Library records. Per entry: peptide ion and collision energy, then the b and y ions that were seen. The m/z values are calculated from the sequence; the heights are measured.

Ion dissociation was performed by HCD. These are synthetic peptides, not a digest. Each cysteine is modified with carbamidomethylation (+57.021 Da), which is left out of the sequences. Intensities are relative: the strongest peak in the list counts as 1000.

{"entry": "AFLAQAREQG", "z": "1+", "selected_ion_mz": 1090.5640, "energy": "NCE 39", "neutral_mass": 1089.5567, "mz": [1015.532, 887.473, 872.458, 759.374, 758.431, 688.337, 602.330, 560.279, 531.293, 489.242, 403.234, 332.197, 219.113, 204.098], "ab": [29, 49, 19, 60, 125, 42, 38, 79, 87, 107, 311, 917, 1000, 43], "assignment": ["b9", "b8", "y8", "y7", "b7", "y6", "b6", "y5", "b5", "y4", "b4", "b3", "b2", "y2"]}

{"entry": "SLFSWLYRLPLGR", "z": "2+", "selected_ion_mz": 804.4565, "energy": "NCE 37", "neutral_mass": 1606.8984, "mz": [1433.794, 555.361, 442.277, 435.224, 348.192, 201.123, 175.119], "ab": [188, 458, 752, 222, 224, 948, 1000], "assignment": ["b12", "y5", "y4", "b4", "b3", "b2", "y1"]}

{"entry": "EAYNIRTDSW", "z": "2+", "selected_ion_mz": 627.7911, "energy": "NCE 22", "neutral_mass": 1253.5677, "mz": [1125.532, 1054.495, 1050.485, 963.453, 891.432, 848.426, 777.389, 747.378, 664.305, 591.277, 563.270, 527.751, 525.746, 508.204, 482.230, 478.193, 446.220, 407.156, 364.150, 292.129, 205.097, 201.087], "ab": [55, 459, 325, 183, 571, 88, 416, 100, 1000, 104, 109, 459, 53, 148, 11, 101, 36, 39, 96, 473, 786, 248], "assignment": ["y9", "y8", "b9", "b8", "y7", "b7", "y6", "b6", "y5", "b5", "y9(2+)", "y8(2+)", "b9(2+)", "y4", "b8(2+)", "b4", "y7(2+)", "y3", "b3", "y2", "y1", "b2"]}